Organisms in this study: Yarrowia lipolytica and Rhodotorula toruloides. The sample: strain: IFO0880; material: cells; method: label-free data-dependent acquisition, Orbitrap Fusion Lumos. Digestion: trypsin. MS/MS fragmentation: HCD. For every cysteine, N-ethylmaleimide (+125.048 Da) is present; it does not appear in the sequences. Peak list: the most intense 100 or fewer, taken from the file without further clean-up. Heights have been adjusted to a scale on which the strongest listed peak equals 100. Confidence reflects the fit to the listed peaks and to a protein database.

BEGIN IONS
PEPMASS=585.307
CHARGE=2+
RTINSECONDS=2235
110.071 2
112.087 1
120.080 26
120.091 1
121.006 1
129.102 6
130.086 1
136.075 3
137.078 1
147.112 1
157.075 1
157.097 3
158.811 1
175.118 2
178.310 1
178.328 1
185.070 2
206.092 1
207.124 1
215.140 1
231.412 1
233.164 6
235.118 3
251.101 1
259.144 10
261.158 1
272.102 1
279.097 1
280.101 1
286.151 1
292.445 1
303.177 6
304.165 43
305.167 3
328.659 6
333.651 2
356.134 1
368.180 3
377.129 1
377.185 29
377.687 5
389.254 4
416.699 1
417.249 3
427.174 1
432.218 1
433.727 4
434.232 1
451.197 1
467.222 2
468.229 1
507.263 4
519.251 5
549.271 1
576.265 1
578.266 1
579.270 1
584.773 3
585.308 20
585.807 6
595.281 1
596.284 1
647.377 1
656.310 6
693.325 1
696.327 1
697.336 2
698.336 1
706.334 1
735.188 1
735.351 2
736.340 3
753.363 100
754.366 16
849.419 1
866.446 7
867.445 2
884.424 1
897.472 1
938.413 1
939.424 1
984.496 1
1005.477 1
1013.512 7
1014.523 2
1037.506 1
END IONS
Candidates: {"GVFIPHSEQR": 0.99}
Molecular formula: C52H80N16O15; Matched intensity: 84%; Bond coverage: 8 of 9; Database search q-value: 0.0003; Observed mass: 1168.599 Da
Annotated peaks:
* 175.118 = y(1)
* 303.177 = y(2)
* 432.218 = y(3)
* 519.251 = y(4)
* 656.310 = y(5)
* 328.659 = y(5)²⁺
* 753.363 = y(6)
* 377.185 = y(6)²⁺
* 866.446 = y(7)
* 433.727 = y(7)²⁺
* 1013.512 = y(8)
* 507.263 = y(8)²⁺
* 157.097 = b(2)
* 304.165 = b(3)
* 417.249 = b(4)
* 735.351 = y(6)-H2O
* 736.340 = y(6)-NH3
* 368.180 = y(6)-H2O²⁺
* 849.419 = b(8)-H2O
* 129.102 = a(2)
* 389.254 = a(4)
* 585.308 = p²⁺
* 207.124 = int PH-CO
* 233.164 = int FI-CO
* 235.118 = int PH
* 261.158 = int FI
* 110.071 = Imm-H
* 112.087 = Imm-R-NH3
* 120.080 = Imm-F
* 305.167 = b(3) 13C
* 377.687 = y(6)²⁺ 13C
* 434.232 = y(7)²⁺ 13C
* 585.807 = p²⁺ 13C
* 754.366 = y(6) 13C
* 867.445 = y(7) 13C
* 1014.523 = y(8) 13C